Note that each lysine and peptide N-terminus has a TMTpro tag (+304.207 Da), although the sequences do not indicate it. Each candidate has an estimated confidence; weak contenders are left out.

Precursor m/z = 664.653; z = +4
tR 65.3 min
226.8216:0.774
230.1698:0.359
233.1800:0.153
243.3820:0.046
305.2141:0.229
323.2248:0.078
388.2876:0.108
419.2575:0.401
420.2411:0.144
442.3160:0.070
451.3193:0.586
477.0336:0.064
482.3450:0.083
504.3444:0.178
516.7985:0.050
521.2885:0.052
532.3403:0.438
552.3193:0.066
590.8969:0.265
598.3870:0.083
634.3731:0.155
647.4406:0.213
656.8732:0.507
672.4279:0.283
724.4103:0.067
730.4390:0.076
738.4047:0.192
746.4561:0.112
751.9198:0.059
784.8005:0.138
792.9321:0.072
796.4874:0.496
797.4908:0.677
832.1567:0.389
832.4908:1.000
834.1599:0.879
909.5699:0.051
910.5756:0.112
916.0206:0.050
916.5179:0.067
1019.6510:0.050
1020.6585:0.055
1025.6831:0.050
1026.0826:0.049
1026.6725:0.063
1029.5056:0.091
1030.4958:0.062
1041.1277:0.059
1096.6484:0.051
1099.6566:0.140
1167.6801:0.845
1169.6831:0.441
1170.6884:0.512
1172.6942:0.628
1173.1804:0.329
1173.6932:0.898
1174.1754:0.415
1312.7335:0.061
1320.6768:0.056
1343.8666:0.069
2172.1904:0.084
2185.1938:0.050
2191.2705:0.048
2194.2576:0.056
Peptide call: DTLMKDYPSLKK (prob. 99%)
Modified residues: only the fixed ones
Intensity explained: 17%
Bonds covered: 7 of 11
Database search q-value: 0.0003
Protein match: Pyruvate dehydrogenase E1 component (ace, Q6MQR6)
Protein's organism: Bdellovibrio bacteriovorus
Explained peaks:
tag ion	305.2141
b1	420.2411
y2++	442.3160
y1	451.3193
b2	521.2885
y5++	590.8969
b3	634.3731
b6++	656.8732
y6++	672.4279
b7++	738.4047
b6	1312.7335

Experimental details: The sample is from Bdellovibrio bacteriovorus HD100. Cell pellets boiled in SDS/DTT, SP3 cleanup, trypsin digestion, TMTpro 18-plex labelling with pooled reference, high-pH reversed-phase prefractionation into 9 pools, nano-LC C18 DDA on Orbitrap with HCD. Recorded for this sample: strain: HD100 and K-12 MG1655; material: cell pellet; genotype: wild type; medium: Ca/HEPES buffer. Proteins were subjected to digestion with trypsin. Acquired on Orbitrap Fusion Lumos.